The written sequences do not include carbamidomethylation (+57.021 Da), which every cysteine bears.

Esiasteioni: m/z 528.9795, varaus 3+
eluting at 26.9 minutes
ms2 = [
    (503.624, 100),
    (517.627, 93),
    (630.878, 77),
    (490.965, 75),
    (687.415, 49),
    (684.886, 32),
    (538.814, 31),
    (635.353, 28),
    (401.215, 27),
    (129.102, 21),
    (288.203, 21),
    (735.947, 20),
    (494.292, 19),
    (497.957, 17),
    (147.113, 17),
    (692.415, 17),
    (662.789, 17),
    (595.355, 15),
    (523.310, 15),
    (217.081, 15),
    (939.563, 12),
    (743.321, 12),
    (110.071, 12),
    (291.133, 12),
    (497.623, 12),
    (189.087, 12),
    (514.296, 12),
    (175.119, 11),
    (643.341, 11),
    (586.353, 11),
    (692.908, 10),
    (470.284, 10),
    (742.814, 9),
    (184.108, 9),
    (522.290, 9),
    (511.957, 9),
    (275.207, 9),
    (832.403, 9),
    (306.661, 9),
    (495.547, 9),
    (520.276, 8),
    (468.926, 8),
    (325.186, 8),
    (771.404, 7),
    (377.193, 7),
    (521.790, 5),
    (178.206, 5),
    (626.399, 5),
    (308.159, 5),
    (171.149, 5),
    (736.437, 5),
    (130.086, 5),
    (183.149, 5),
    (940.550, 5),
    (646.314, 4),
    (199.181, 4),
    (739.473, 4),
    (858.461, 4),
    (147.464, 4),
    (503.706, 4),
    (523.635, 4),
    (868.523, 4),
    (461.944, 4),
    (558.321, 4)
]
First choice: NPIALHAELTHLKK
Match confidence: very strong
Also possible: -
PTMs: none
Elemental formula: C72H121N21O19
Precursor error: +1.2 ppm
Matched intensity: 39%
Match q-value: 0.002
Order not fixed by the main ion series: E8-L9, T10-L12
Annotation:
ion	m/z
y11^2	630.878
y13^3	490.965
y12^2	687.415
y9^2	538.814
y1-H2O	129.102
y13^2	735.947
y1	147.113
y10^2	595.355
y8	939.563
imm. H	110.071
y10-H2O^2	586.353
y8^2	470.284
a2	184.108
y2	275.207
b3	325.186
b10-H2O^2	521.790
y5	626.399
b3-NH3	308.159
y13^2 iso1	736.437
y1-NH3	130.086
y7	868.523
Probable second peptide in the scan: GSSKLITEQELPER, 3+, precursor 529.62. Ions: y1 175.119, y3 401.215, y4 514.296, y5 643.341, y6 771.404

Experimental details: The sample: run type: standard; material: synthetic tryptic peptide pool. MS instrument: Orbitrap Fusion ETD | fragmentation: HCD. Origin: chemical peptide synthesis.